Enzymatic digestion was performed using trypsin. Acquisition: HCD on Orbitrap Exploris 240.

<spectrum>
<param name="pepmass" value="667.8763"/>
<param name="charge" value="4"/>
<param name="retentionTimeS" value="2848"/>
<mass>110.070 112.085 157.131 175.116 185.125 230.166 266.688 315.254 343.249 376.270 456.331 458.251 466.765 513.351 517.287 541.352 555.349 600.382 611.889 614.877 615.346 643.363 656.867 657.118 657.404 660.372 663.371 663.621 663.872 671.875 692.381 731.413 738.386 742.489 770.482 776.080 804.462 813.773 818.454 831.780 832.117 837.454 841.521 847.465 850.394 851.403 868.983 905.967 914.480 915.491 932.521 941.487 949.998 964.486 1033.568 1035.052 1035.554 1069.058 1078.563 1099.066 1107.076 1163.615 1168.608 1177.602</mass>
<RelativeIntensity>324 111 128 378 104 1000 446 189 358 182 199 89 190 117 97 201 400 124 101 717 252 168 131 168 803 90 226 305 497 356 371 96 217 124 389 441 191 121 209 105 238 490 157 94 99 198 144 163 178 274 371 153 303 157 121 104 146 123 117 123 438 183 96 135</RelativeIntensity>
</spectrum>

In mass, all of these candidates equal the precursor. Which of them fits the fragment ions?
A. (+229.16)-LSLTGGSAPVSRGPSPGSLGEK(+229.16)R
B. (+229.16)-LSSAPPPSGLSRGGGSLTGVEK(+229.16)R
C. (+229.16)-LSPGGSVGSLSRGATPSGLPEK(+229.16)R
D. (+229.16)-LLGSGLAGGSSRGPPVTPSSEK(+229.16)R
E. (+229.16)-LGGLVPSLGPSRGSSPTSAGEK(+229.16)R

Best fit: D
Matched b and y ions by option: 7 for A, 6 for B, 6 for C, 27 for D and 7 for E.

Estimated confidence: almost certain
Matched peaks:
112.085 → R-NH3 immonium
157.131 → int(LA-CO)
175.116 → y1+
185.125 → int(LA)
230.166 → tag ion
266.688 → y2++
315.254 → a1+
343.249 → b1+
456.331 → b2+
458.251 → y6-NH3++
466.765 → y6++
513.351 → b3+
517.287 → y7++
600.382 → b4+
615.346 → y9++
643.363 → b12++
657.404 → b5+
663.371 → precursor-H2O++++
663.621 → precursor-NH3++++
663.872 → y10++
671.875 → b13++
692.381 → y11++
731.413 → y4-NH3+
738.386 → y21+++
742.489 → a6+
770.482 → b6+
776.080 → y22+++
818.454 → b16++
841.521 → b7+
868.983 → b17++
905.967 → y16-NH3++
914.480 → y16++
915.491 → y6-NH3+
932.521 → y6+
941.487 → y17-NH3++
949.998 → y17++
1033.568 → y7+
1035.052 → y19++
1035.554 → y19++ isotope
1069.058 → b21++
1078.563 → y20++
1107.076 → y21++
1163.615 → y22++